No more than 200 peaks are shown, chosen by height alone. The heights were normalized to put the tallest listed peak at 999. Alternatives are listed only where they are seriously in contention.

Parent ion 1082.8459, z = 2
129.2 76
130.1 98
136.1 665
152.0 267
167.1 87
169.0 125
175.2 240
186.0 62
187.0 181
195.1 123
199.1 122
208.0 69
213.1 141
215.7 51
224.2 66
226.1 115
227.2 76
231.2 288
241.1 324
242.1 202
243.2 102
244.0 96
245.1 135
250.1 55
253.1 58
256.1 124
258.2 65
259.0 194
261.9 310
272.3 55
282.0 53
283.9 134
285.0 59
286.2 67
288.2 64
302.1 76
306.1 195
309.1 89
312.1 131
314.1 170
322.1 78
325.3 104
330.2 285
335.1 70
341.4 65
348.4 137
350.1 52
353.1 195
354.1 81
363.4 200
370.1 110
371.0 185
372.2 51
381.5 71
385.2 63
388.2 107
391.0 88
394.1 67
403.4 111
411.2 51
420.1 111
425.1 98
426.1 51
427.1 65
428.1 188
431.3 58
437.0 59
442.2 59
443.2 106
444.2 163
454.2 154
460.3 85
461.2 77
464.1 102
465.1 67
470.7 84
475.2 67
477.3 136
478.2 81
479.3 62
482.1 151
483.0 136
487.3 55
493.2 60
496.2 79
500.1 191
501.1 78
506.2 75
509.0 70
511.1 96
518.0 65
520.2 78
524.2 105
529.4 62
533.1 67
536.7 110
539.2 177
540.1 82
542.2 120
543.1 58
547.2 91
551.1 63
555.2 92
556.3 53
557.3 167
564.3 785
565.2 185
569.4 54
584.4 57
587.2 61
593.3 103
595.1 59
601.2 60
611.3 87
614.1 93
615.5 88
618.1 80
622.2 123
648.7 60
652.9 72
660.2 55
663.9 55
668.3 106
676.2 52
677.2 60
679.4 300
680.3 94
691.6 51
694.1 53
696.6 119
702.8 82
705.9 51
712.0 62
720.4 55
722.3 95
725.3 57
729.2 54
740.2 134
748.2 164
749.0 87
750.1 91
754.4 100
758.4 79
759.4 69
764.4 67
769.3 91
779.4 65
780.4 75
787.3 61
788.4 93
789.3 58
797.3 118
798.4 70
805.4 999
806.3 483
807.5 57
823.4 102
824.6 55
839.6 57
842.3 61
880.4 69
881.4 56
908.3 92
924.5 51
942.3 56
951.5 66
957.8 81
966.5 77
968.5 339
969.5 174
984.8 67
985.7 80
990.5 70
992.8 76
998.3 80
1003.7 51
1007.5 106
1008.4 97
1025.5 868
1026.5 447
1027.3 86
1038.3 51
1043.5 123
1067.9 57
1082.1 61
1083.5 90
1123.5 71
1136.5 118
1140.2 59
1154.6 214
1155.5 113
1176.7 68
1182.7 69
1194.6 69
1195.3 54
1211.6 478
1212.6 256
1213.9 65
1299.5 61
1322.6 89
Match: EEEGDS[Phospho]EGEGYGS[Phospho]DSNTSR
Probability: 99%
Mods: phosphorylation on S6 and phosphorylation on S13 | Chemical formula: C76H115N23O47P2 | Monoisotopic mass: 2163.6791 Da | Explained intensity: 37% | Measured neutral mass: 2163.677 Da | Stretches of unproven order: G4-E9, G10-S13
Explained peaks: 136.1 is immonium Y, 175.2 is y1, 231.2 is a2, 241.1 is b2-18, 259.0 is b2, 261.9 is y2, 363.4 is y3, 370.1 is b3-18, 388.2 is b3, 427.1 is b4-18, 460.3 is y4-17, 477.3 is y4, 542.2 is b5-18, 543.1 is b5-18 iso1, 564.3 is y5, 565.2 is y5 iso1, 679.4 is y6, 680.3 is y6 iso1, 758.4 is b7-98, 805.4 is y8-98, 806.3 is y8-98 iso1, 968.5 is y9-98, 969.5 is y9-98 iso1, 1025.5 is y10-98, 1026.5 is y10-98 iso1, 1123.5 is y10, 1154.6 is y11-98, 1155.5 is y11-98 iso1, 1211.6 is y12-98, 1212.6 is y12-98 iso1

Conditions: This sample is of Mus musculus origin. Spectrometer: Orbitrap Fusion Lumos. MS2 resolution: low (0.5 m/z tolerance).